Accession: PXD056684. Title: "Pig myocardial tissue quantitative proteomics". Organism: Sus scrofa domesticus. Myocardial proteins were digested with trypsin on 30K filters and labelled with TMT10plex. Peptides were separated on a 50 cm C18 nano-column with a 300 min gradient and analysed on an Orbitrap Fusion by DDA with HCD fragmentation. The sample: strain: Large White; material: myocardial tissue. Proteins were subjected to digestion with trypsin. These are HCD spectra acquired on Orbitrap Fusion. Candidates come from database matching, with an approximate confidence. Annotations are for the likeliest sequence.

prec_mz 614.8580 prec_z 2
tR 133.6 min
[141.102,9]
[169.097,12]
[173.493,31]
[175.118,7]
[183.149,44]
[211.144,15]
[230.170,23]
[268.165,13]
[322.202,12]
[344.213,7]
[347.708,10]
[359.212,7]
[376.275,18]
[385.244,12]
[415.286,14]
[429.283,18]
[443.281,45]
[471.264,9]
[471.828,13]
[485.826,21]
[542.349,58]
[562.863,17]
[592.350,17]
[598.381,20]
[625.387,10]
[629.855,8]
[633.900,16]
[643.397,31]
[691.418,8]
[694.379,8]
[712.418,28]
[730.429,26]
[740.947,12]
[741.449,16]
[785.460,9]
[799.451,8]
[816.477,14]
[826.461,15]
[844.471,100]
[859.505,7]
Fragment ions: 385.244 y4+; 344.213 b2+ +(tmt)-GG; 443.281 b3+ +V; 542.349 b4+ +V; 643.397 b5+ +T; 730.429 b6+ +S; 844.471 b7+ +N; 625.387 b5-H2O+; 712.418 b6-H2O+; 826.461 b7-H2O+; 415.286 a3+; 816.477 a7+; 183.149 int(PL-CO); 211.144 int(PL); 268.165 int(PLG); 230.170 intact tag
Candidates:
#1 (tmt)-GGVVTSNPLGV, 99%
Chemical formula: C51[13C]4H94N13[15N]O17; Precursor mass error: -0.9 ppm; Explained intensity: 59%; Bond coverage: 6 of 10; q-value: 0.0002; From protein: Very long-chain specific acyl-CoA dehydrogenase, mitochondrial (ACADVL, A0A0B8RTA8); Residues: 642-652; Species: Sus scrofa